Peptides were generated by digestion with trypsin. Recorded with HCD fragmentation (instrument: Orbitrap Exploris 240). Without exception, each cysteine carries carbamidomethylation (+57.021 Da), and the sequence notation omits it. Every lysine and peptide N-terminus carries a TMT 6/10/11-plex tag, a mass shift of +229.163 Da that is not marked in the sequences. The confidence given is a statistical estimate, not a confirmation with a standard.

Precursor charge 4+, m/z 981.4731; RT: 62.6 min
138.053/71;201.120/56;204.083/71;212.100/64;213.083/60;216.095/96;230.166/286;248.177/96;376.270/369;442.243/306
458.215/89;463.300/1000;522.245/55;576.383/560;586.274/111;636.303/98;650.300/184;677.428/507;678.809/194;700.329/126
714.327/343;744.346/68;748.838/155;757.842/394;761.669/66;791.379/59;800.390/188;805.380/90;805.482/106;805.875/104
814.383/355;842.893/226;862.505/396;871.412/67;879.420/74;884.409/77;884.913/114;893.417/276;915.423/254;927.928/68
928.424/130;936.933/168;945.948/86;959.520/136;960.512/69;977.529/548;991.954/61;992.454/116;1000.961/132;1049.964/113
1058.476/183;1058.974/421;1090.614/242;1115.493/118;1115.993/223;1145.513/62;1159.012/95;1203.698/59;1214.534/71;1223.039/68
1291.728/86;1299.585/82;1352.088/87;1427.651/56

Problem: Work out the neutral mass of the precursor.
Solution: It comes to 3921.863 Da, via (m/z − 1.00728) × 4.

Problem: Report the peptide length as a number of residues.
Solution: 33 residues long.

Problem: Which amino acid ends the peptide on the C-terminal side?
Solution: The residue is lysine (K).

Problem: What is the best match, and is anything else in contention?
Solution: PDSRDDQQQGASLGTSQDNSQTSSLIDGQTLSK [99%]

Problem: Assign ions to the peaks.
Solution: 376.270: y(1), 463.300: y(2), 576.383: y(3), 677.428: y(4), 805.482: y(5), 862.505: y(6), 977.529: y(7), 1090.614: y(8), 1203.698: y(9), 442.243: b(2), 800.390: b(5), 915.423: b(6), 458.215: b(6)^2, 522.245: b(7)^2, 586.274: b(8)^2, 1299.585: b(9), 650.300: b(9)^2, 678.809: b(10)^2, 1427.651: b(11), 714.327: b(11)^2, 757.842: b(12)^2, 814.383: b(13)^2, 842.893: b(14)^2, 893.417: b(15)^2, 936.933: b(16)^2, 1000.961: b(17)^2, 1058.476: b(18)^2, 1115.493: b(19)^2, 1159.012: b(20)^2, 1223.039: b(21)^2, 959.520: y(7)-H2O, 960.512: y(7)-NH3, 748.838: b(12)-H2O^2, 805.380: b(13)-H2O^2, 805.875: b(13)-NH3^2, 884.409: b(15)-H2O^2, 884.913: b(15)-NH3^2, 927.928: b(16)-H2O^2, 928.424: b(16)-NH3^2, 991.954: b(17)-H2O^2, 992.454: b(17)-NH3^2, 1049.964: b(18)-NH3^2, 1214.534: b(21)-NH3^2, 1352.088: b(24)-NH3^2, 201.120: int(SL), 216.095: int(SQ), 230.166: intact tag, 1058.974: b(18)^2 M+1, 1115.993: b(19)^2 M+1